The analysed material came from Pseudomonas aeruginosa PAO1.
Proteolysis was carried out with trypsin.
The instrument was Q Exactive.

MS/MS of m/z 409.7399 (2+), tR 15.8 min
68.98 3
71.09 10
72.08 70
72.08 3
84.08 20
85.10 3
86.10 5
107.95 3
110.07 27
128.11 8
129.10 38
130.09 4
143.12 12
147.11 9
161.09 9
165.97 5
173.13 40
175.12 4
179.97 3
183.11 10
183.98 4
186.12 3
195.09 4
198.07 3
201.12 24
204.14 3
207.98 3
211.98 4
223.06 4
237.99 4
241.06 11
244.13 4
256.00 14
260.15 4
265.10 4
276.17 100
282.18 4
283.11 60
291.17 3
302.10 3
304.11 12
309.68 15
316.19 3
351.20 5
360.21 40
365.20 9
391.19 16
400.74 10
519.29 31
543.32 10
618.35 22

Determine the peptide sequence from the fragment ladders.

The precursor ion at m/z 409.7399 carries charge 2+, so its neutral mass is 817.465 Da.

The y series goes from the C-terminus, and its starting value is water plus a proton (19.018):
y1 175.12: +156.10 = R
y2 276.17: +101.05 = T
y3 391.19: +115.02 = D
y4 519.29: +128.10 = K
y5 618.35: +99.06 = V
Remaining mass between the last y ion and MH+: 200.12 = a gap that could be L/I + S, or T + V

b series, read from the N-terminus, starting from a proton (1.007):
b2 201.12: +200.11 = a gap that could be L/I + S, or T + V
b 543.32: +342.20 = a gap that could be R + W
Taking water and the last b ion from MH+ leaves 257.14 = a gap that could be E + K, or R + T

Together the steps give [gap 200.11]VKDTR, with each open stretch written as its mass.

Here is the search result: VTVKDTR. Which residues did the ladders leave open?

200.11: VT, 200.116 by calculation
The whole peptide comes to 817.466 Da, against 817.465 measured.

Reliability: near certain
Matched peaks:
| m/z | ion |
|---|---|
| 72.08 | immonium V |
| 84.08 | immonium K-NH3 |
| 173.13 | a2 |
| 175.12 | y1 |
| 183.11 | b2-H2O |
| 201.12 | b2 |
| 244.13 | internal-KD |
| 260.15 | y4²⁺ |
| 276.17 | y2 |
| 282.18 | b3-H2O |
| 309.68 | y5²⁺ |
| 351.20 | y6-H2O²⁺ |
| 360.21 | y6²⁺ |
| 391.19 | y3 |
| 400.74 | precursor-H2O²⁺ |
| 519.29 | y4 |
| 543.32 | b5 |
| 618.35 | y5 |